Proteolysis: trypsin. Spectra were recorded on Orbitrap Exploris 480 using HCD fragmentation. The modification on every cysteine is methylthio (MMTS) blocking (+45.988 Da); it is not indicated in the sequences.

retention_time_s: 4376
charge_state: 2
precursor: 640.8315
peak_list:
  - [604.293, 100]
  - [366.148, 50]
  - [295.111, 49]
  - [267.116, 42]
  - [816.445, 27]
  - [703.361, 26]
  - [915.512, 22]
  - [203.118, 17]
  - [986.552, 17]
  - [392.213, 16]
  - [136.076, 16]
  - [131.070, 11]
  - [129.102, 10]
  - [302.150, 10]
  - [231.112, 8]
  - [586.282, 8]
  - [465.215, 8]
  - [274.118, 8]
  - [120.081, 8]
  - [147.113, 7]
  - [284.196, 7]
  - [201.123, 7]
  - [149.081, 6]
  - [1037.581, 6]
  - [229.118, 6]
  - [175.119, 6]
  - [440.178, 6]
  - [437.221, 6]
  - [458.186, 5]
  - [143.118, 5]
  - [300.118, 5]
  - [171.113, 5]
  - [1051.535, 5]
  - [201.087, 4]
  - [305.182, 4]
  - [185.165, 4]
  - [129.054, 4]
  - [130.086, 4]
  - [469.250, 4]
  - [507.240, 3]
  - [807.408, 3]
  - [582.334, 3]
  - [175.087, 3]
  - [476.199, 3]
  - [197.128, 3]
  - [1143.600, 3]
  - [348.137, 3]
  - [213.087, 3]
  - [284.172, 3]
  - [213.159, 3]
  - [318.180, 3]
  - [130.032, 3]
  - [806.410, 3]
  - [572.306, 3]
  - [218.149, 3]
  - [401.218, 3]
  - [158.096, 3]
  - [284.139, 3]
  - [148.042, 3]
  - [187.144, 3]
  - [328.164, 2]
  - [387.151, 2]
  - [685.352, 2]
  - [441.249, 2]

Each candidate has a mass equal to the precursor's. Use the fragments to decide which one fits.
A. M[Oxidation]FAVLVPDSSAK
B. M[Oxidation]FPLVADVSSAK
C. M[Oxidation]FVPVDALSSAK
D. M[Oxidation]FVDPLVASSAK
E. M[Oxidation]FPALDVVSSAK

It's A: M[Oxidation]FAVLVPDSSAK.

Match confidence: secure
Labelled peaks: Imm-F 120.081, y1-H2O 129.102, y1-NH3 130.086, int(AV-CO) 143.118, y1 147.113, int(AV) 171.113, int(VL-CO) 185.165, int(VP) 197.128, y2-NH3 201.123, int(PD) 213.087, int(VL) 213.159, y2 218.149, b2-CH4SO 231.112, a2 267.116, int(AVL) 284.196, b2 295.111, int(PDS) 300.118, b3-CH4SO 302.150, y3 305.182, int(FAV) 318.180, b3-H2O 348.137, b3 366.148, int(PDSS) 387.151, y4 392.213, b4-CH4SO 401.218, a4 437.221, int(PDSSA) 458.186, b4 465.215, y5 507.240, y6-H2O 586.282, y6 604.293, y7-H2O 685.352, y7 703.361, y8 816.445, y9 915.512, y10 986.552